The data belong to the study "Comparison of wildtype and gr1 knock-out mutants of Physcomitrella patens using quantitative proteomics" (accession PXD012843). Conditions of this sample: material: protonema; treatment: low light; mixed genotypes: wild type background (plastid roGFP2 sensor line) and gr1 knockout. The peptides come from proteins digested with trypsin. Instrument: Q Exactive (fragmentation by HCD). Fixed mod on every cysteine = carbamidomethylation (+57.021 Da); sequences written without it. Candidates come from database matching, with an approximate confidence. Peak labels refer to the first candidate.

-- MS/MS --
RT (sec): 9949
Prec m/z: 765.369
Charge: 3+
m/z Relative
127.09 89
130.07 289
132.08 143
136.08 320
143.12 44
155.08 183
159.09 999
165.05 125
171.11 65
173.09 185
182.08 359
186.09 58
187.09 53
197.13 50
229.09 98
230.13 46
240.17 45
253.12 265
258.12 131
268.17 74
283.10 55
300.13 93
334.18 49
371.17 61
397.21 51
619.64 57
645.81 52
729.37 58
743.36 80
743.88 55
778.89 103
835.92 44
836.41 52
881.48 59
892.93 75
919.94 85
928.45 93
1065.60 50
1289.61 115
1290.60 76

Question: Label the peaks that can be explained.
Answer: 127.09 a2 | 136.08 imm. Y | 143.12 internal VA-CO | 155.08 b2 | 159.09 imm. W | 171.11 internal VA | 182.08 y1 | 186.09 internal AN | 197.13 internal PV | 229.09 internal NN | 230.13 internal AW-CO | 240.17 a3 | 253.12 y2 | 258.12 internal AW | 268.17 b3 | 300.13 internal ANN | 371.17 internal ANNA | 397.21 b4 | 743.36 b14^2 | 778.89 b15^2 | 892.93 b17^2 | 919.94 b18-NH3^2 | 928.45 b18^2 | 1289.61 b12

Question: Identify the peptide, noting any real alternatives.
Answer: {"GPLENLNDHLADPVANNAWAY": "99%"}